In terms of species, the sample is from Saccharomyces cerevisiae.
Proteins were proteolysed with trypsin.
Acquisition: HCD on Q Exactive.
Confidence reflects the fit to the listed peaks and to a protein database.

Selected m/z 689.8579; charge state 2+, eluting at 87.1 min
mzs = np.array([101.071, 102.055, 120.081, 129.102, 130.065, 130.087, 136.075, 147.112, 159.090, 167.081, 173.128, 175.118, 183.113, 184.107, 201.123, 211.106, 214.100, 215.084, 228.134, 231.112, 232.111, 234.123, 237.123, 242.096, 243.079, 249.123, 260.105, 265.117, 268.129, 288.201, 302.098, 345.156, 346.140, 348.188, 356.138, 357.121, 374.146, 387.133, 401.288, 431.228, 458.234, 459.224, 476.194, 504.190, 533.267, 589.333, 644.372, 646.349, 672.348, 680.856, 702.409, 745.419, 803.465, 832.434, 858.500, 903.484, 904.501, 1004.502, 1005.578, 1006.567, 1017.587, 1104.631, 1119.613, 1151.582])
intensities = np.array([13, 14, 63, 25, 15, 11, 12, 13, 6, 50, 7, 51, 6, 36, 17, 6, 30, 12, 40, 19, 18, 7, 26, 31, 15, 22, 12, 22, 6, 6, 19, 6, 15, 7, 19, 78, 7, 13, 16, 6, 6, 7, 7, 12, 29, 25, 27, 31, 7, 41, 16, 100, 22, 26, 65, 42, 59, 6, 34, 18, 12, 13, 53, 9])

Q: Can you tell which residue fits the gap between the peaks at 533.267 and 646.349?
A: Measured gap 113.082 versus residue mass 113.084: a match to leucine or isoleucine (L/I).

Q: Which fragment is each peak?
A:
* 147.112 = y1 +K
* 348.188 = y3 +NS
* 533.267 = y5 +GQ
* 646.349 = y6 +L
* 832.434 = y7 +W
* 1004.502 = y9 +TA
* 1151.582 = y10 +F
* 228.134 = b2 +IN
* 129.102 = y1-H2O
* 130.087 = y1-NH3
* 211.106 = b2-NH3
* 458.234 = b4-H2O
* 459.224 = b4-NH3
* 680.856 = parent-H2O^2+
* 101.071 = Imm-Q
* 120.081 = Imm-F
* 159.090 = Imm-W

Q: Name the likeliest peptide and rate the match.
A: INFTAWLGQNSK (near certain, 99%)
Further peaks fit a co-eluting peptide: QMNFLTNELIR, 2+, precursor 689.86. Ions: y1 175.118, b2 260.105, y2 288.201, b3 374.146, y3 401.288, y5 644.372, y6 745.419, y7 858.500, y9 1119.613